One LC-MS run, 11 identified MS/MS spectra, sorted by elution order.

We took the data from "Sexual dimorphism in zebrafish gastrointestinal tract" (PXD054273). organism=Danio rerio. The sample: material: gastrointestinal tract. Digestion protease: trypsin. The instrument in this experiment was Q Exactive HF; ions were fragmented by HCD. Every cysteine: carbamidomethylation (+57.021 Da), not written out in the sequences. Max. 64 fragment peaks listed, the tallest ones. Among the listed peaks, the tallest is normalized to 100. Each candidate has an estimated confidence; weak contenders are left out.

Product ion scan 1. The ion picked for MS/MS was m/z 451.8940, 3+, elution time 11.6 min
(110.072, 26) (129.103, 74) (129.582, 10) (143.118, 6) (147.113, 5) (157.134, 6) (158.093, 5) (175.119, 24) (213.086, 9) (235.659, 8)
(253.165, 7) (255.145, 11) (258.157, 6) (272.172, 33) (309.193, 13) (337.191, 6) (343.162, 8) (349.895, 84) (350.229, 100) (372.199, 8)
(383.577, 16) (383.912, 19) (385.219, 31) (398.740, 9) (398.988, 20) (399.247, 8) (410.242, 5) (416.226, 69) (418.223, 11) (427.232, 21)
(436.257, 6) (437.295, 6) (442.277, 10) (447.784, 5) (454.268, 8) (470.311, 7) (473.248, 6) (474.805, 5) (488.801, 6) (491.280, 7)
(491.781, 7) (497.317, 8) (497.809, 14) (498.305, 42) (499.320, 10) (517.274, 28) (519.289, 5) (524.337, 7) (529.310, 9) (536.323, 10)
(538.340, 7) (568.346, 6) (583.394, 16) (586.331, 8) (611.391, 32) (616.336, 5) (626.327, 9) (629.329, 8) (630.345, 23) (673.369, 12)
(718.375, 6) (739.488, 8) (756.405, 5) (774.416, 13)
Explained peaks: 175.119 [y1], 536.323 [y4], 673.369 [y5], 337.191 [y5 2+], 416.226 [y7 2+], 158.093 [y1-NH3], 258.157 [y2-H2O], 129.582 [y2-H2O 2+], 519.289 [y4-NH3], 110.072 [Imm-H]
Candidate: HNSPSSAHFLTR (confidence 90%)
Modifications: none; Molecular formula: C58H88N20O18; Matched intensity: 17%; Source protein: Aminopeptidase-like 1 (npepl1, Q561T4); Species: Danio rerio; Precursor neutral mass: 1352.660 Da

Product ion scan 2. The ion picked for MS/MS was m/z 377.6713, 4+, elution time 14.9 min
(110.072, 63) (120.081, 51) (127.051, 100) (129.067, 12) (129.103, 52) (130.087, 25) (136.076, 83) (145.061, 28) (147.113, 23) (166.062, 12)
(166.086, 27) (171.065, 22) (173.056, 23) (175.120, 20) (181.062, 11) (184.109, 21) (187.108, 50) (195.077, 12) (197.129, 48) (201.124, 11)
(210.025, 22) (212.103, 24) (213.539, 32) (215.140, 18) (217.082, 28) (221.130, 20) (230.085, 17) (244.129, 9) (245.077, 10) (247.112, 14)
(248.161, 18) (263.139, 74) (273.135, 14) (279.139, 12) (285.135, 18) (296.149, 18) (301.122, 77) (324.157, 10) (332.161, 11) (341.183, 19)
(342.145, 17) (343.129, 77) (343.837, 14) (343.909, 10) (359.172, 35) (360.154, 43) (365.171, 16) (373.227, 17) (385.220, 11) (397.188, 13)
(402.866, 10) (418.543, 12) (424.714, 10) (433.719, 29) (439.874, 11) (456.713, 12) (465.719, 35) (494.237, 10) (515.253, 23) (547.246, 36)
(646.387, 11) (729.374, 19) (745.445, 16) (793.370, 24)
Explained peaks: 147.113 [y1], 248.161 [y2], 385.220 [y3], 793.370 [y6], 397.188 [y6 2+], 465.719 [y7 2+], 547.246 [y8 2+], 365.171 [y8 3+], 402.866 [y9 3+], 173.056 [b2], 129.103 [y1-H2O], 130.087 [y1-NH3], 184.109 [y3-H2O 2+], 729.374 [y6-CH4SO], 433.719 [y7-CH4SO 2+], 456.713 [y7-H2O 2+], 515.253 [y8-CH4SO 2+], 145.061 [a2], 110.072 [Imm-H], 120.081 [Imm-F], 136.076 [Imm-Y]
Candidate: GDEIYHFNM(+15.99)HTK (confidence 99%)
Modifications: oxidation on M9; Molecular formula: C66H94N18O21S; Matched intensity: 37%; Source protein: Hemopexin (hpx, Q6PHG2); Species: Danio rerio; Precursor neutral mass: 1506.656 Da

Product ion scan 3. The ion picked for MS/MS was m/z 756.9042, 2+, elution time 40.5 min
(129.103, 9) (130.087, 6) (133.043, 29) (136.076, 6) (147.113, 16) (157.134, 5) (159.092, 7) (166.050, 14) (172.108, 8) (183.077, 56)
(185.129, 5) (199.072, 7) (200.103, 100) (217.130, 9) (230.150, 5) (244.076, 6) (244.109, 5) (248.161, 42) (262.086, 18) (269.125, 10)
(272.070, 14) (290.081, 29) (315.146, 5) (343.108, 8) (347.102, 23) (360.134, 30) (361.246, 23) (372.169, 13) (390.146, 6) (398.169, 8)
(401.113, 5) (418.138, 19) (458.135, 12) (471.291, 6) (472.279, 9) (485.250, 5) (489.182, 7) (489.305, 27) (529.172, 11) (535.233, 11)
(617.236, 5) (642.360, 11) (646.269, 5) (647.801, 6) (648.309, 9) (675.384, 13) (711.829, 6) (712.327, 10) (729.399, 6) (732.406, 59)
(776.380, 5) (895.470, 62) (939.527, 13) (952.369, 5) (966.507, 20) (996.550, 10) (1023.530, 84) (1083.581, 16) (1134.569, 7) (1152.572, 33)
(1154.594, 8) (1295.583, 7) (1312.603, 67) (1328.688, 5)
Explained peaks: 642.360 [y6], 729.399 [y7], 939.527 [y9], 996.550 [y10], 1083.581 [y11], 1328.688 [y14], 185.129 [b2], 157.134 [a2]
Candidate: AISSASGPLSPGEALR (confidence 90%)
Modifications: none; Molecular formula: C64H109N19O23; Matched intensity: 6%; Source protein: Zinc finger RNA-binding protein (zfr2, A0A8M2B8G8); Species: Danio rerio; Precursor neutral mass: 1511.794 Da
Apparently also in the isolation window: AQCEGAYGWQITK/2 at m/z 756.35, with 147.113 [y1], 200.103 [b2], 248.161 [y2], 360.134 [b3], 361.246 [y3], 489.305 [y4], 617.236 [b6], 675.384 [y5], 732.406 [y6], 895.470 [y7], 966.507 [y8], 1023.530 [y9], 1152.572 [y10], 1312.603 [y11]

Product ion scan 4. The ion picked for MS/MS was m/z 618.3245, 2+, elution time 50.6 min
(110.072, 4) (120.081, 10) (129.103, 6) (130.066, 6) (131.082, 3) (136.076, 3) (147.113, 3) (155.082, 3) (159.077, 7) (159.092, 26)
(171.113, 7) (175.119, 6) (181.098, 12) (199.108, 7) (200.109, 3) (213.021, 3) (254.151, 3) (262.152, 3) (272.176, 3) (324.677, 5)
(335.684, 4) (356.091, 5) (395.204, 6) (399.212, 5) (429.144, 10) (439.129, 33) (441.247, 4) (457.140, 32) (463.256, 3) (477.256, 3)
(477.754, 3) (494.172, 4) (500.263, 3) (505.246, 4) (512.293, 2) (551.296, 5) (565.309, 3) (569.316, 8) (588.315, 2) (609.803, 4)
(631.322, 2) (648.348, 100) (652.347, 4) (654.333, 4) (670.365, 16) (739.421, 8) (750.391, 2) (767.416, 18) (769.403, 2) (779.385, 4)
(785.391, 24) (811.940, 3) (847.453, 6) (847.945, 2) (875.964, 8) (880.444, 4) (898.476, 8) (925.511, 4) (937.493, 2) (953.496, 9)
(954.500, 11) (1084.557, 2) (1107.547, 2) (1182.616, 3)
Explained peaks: 147.113 [y1], 750.391 [y6], 1107.547 [y9], 129.103 [y1-H2O], 609.803 [precursor-NH3 2+], 120.081 [Imm-F], 159.092 [Imm-W]
Candidate: KDLEAWFQAK (confidence 90%)
Modifications: none; Molecular formula: C58H86N14O16; Matched intensity: 10%; Source protein: Keratin 92 (krt92, A0A8M1N5Q5); Species: Danio rerio; Precursor neutral mass: 1234.634 Da

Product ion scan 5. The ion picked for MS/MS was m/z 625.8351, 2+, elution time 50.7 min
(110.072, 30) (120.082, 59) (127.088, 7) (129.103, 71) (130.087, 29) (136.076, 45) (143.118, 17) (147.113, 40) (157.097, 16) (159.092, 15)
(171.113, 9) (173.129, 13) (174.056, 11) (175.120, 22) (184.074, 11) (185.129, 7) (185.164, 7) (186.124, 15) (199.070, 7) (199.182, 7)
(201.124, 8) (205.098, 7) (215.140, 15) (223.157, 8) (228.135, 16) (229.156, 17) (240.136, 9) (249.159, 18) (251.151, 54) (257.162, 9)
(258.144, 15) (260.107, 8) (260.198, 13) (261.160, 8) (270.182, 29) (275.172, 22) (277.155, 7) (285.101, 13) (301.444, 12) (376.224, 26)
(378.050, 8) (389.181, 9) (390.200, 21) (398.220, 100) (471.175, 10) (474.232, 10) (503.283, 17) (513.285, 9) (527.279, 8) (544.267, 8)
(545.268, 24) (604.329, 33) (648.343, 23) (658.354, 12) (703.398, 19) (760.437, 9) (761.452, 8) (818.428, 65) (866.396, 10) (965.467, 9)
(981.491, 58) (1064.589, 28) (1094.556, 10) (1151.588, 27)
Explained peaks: 147.113 [y1], 275.172 [y2], 390.200 [y3], 503.283 [y4], 604.329 [y5], 703.398 [y6], 818.428 [y7], 981.491 [y8], 1151.588 [y10], 157.097 [b2], 270.182 [b3], 130.087 [y1-NH3], 257.162 [y2-H2O], 258.144 [y2-NH3], 129.103 [a2], 143.118 [int. GL-CO], 171.113 [int. GL], 173.129 [int. VT-CO], 201.124 [int. VT], 215.140 [int. TL], 249.159 [int. LY-CO], 277.155 [int. LY], 136.076 [Imm-Y]
Candidate: VGLYDVTLDQK (confidence 99%)
Modifications: none; Molecular formula: C56H91N13O19; Matched intensity: 47%; Source protein: Endoplasmic reticulum resident protein 27 isoform X1 (erp27, A0AC58JSX4); Species: Danio rerio; Precursor neutral mass: 1249.656 Da

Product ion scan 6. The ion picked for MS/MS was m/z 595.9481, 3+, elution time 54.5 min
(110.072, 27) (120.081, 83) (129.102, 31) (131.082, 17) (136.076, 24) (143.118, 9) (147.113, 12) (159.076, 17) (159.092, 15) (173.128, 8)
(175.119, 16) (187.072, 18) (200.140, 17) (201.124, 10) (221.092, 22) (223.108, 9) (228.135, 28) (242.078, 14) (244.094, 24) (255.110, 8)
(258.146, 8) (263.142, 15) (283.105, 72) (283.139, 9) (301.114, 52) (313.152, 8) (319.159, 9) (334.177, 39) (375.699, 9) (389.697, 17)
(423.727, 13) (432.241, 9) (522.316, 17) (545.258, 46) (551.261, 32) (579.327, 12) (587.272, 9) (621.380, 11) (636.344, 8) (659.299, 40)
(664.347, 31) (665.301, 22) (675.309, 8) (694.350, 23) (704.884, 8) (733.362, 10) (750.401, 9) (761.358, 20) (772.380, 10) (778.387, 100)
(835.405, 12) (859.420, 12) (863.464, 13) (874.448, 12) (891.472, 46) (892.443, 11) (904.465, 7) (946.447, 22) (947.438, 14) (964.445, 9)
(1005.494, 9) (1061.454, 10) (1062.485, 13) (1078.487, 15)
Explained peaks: 147.113 [y1], 319.159 [y3], 545.258 [y5], 659.299 [y6], 772.380 [y7], 859.420 [y8], 946.447 [y9], 159.076 [b2], 258.146 [b3], 129.102 [y1-H2O], 675.309 [b7-H2O], 131.082 [a2], 120.081 [Imm-F], 136.076 [Imm-Y]
Candidate: SAVNASYFSSINPEDGK (confidence 99%)
Modifications: none; Molecular formula: C77H116N20O29; Matched intensity: 26%; Source protein: Ester hydrolase C11orf54 homolog (zgc:85789, Q6NWE0); Species: Danio rerio; Precursor neutral mass: 1784.822 Da

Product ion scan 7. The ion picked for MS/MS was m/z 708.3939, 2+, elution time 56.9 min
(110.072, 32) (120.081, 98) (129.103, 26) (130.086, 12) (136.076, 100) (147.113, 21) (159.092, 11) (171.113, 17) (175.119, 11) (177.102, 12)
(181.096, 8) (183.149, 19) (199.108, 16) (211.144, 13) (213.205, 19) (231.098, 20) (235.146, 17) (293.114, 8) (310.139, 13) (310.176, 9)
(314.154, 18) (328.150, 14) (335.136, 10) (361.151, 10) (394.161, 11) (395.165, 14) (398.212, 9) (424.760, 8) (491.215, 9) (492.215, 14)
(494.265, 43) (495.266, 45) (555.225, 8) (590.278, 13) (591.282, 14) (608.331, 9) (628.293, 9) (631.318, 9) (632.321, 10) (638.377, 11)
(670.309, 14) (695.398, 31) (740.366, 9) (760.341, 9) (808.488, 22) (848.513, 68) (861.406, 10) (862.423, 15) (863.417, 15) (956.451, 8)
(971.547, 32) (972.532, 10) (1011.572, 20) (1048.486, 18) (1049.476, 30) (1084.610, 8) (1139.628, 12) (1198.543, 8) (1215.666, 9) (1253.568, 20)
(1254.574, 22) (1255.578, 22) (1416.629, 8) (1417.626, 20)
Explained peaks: 175.119 [y1], 638.377 [y5], 695.398 [y6], 808.488 [y7], 971.547 [y8], 1084.610 [y9], 1215.666 [y10], 608.331 [y10 2+], 314.154 [b3-H2O], 110.072 [Imm-H], 136.076 [Imm-Y]
Candidate: VTMLYLGLHNVR (confidence 99%)
Modifications: none; Molecular formula: C64H106N18O16S; Matched intensity: 23%; Source protein: Aspartate--tRNA ligase, cytoplasmic (dars1, A0AUR8); Species: Danio rerio; Precursor neutral mass: 1414.773 Da

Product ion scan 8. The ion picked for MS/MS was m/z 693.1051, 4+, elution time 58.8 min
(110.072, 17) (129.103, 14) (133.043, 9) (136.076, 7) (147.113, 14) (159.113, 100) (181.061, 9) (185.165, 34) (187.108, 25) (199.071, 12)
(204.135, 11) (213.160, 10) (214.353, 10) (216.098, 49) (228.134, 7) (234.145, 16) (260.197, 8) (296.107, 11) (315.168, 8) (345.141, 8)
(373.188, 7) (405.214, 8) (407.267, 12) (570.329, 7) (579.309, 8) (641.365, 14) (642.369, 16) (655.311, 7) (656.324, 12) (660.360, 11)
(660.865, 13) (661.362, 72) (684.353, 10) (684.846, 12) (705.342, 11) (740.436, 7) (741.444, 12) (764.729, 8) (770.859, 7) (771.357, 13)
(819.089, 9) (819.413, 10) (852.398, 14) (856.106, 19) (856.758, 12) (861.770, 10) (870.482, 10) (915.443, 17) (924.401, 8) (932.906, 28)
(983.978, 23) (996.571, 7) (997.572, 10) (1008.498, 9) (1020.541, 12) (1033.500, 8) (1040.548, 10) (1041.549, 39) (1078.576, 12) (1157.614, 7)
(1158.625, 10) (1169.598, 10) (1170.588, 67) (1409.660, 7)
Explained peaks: 147.113 [y1], 234.145 [y2], 1020.541 [y9], 1157.614 [y10], 579.309 [y10 2+], 915.443 [y17 2+], 983.978 [y18 2+], 656.324 [y18 3+], 1033.500 [y19 2+], 764.729 [y21 3+], 819.089 [y22 3+], 861.770 [y23 3+], 187.108 [b2], 315.168 [b3], 129.103 [y1-H2O], 159.113 [a2], 345.141 [int. GTAD], 405.214 [int. QYL], 110.072 [Imm-H], 136.076 [Imm-Y], 1158.625 [y10 isotope]
Candidate: SVQYLLVHGTADDNVHFQQAAQISK (confidence 90%)
Modifications: none; Molecular formula: C122H189N35O39; Matched intensity: 33%; Precursor neutral mass: 2768.391 Da

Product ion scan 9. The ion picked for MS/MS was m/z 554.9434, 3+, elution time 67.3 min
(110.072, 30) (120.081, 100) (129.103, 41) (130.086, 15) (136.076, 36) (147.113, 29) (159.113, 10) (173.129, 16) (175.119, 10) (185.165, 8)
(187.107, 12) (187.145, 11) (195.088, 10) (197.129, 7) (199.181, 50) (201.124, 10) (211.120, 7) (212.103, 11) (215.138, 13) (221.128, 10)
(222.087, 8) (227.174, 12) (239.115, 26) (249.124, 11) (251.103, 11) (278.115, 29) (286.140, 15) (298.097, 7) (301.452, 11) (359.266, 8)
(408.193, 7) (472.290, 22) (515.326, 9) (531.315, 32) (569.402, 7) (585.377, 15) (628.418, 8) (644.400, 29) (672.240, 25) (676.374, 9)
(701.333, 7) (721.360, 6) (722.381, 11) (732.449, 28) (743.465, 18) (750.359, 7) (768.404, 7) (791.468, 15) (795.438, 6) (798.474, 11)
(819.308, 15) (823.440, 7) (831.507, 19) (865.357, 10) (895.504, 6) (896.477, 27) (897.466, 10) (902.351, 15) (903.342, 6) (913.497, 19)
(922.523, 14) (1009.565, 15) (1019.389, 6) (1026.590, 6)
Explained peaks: 147.113 [y1], 359.266 [y3], 531.315 [y5], 644.400 [y6], 743.465 [y7], 298.097 [b2], 672.240 [b6], 819.308 [b7], 129.103 [y1-H2O], 130.086 [y1-NH3], 902.351 [b8-H2O], 286.140 [int. LGD], 110.072 [Imm-H], 120.081 [Imm-F]
Candidate: HCSGTEFTVLGDLVK (confidence 99%)
Modifications: only the fixed ones; Molecular formula: C72H115N19O24S; Matched intensity: 37%; Source protein: CTCK domain-containing protein (muc5.3, A0A8M9QC84); Species: Danio rerio; Precursor neutral mass: 1661.808 Da

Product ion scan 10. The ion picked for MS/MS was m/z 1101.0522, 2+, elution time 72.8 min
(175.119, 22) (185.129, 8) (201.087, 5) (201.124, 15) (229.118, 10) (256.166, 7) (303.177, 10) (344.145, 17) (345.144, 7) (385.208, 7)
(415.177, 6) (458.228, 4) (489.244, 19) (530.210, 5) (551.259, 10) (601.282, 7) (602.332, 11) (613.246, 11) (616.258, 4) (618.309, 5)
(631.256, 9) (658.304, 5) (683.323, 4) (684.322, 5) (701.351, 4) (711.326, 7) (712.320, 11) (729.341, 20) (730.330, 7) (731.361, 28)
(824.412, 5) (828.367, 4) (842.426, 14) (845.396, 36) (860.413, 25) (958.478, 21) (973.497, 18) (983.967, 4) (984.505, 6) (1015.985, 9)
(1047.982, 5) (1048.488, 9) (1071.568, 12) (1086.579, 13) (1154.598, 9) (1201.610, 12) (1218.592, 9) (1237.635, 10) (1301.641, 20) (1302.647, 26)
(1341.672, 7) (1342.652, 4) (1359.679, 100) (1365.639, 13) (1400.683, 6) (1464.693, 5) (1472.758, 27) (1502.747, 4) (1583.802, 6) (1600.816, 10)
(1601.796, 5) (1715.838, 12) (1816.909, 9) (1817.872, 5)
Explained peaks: 175.119 [y1], 303.177 [y2], 489.244 [y4], 602.332 [y5], 731.361 [y6], 860.413 [y7], 973.497 [y8], 1086.579 [y9], 1201.610 [y10], 1302.647 [y11], 1359.679 [y12], 1472.758 [y13], 1600.816 [y14], 1715.838 [y15], 1816.909 [y16], 185.129 [b2], 256.166 [b3], 385.208 [b4], 601.282 [b6], 729.341 [b7], 842.426 [b8], 1341.672 [b13], 1342.652 [y12-NH3], 1583.802 [y14-NH3], 711.326 [b7-H2O], 712.320 [b7-NH3], 824.412 [b8-H2O], 701.351 [a7], 201.087 [int. AE], 201.124 [int. DI-CO], 229.118 [int. DI], 345.144 [int. TDQ]
Candidate: IAAETDQIGTDIIEELGEQR (confidence 99%)
Modifications: none; Molecular formula: C92H153N25O37; Matched intensity: 63%; Source protein: Vesicle transport through interaction with t-SNAREs 1B (vti1b, Q7SY45); Species: Danio rerio; Precursor neutral mass: 2200.090 Da

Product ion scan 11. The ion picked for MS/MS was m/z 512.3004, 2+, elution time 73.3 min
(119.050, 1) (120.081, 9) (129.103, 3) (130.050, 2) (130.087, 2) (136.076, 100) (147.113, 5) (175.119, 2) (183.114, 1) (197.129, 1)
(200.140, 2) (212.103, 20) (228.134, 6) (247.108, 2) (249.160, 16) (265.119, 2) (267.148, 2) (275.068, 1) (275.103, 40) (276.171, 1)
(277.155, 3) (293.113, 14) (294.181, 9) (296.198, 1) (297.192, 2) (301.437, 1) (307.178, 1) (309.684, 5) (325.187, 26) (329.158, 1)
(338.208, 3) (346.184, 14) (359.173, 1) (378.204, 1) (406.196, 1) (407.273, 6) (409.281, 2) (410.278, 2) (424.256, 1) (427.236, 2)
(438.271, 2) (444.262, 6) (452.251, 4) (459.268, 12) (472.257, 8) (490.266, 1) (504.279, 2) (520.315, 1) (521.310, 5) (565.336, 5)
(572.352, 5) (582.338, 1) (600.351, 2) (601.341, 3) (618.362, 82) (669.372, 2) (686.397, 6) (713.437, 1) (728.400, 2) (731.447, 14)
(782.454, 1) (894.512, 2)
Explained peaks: 175.119 [y1], 346.184 [y3], 459.268 [y4], 572.352 [y5], 686.397 [y6], 338.208 [b3], 452.251 [b4], 565.336 [b5], 329.158 [y3-NH3], 669.372 [y6-NH3], 782.454 [y7-NH3], 197.129 [a2], 424.256 [a4]
Candidate: (-17.03)-QLLNLLGNR (confidence 90%)
Modifications: cyclisation to pyroglutamate on the N-terminus; Molecular formula: C45H78N14O13; Matched intensity: 12%; Source protein: Apolipoprotein Bb, tandem duplicate 1 isoform X1 (apobb.1, A0A8M2B7H0); Species: Danio rerio; Precursor neutral mass: 1022.586 Da